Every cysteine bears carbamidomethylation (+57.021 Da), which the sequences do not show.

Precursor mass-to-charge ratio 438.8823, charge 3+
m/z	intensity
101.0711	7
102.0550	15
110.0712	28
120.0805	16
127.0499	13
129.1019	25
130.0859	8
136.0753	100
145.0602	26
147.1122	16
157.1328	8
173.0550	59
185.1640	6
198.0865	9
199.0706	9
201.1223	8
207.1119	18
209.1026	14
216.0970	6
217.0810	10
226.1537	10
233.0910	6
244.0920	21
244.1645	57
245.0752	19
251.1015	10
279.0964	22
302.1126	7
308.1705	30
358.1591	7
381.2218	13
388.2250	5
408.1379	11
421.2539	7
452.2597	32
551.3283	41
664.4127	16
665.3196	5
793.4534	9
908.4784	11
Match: DGAYDELVAHPK, 99%
Modifications: none
Formula: C58H87N15O20
Calculated mass: 1313.6252 Da
Precursor error: -0.1 ppm
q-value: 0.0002
Precursor neutral mass: 1313.625 Da
Order not fixed by the main ion series: D1-G2
Peak assignments:
147.1122: y(1)
244.1645: y(2)
381.2218: y(3)
452.2597: y(4)
551.3283: y(5)
664.4127: y(6)
793.4534: y(7)
908.4784: y(8)
173.0550: b(2)
244.0920: b(3)
129.1019: y(1)-H2O
130.0859: y(1)-NH3
226.1537: y(2)-H2O
388.2250: y(7)-H2O++
145.0602: a(2)
216.0970: a(3)
209.1026: int(AH)
217.0810: int(DE-CO)
245.0752: int(DE)
251.1015: int(YD-CO)
279.0964: int(YD)
308.1705: int(VAH)
358.1591: int(DEL)
408.1379: int(YDE)
421.2539: int(LVAH)
102.0550: Imm-E
110.0712: Imm-H
136.0753: Imm-Y

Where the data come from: Digestion: trypsin. Mass spectrometer Q Exactive Plus, fragmentation HCD.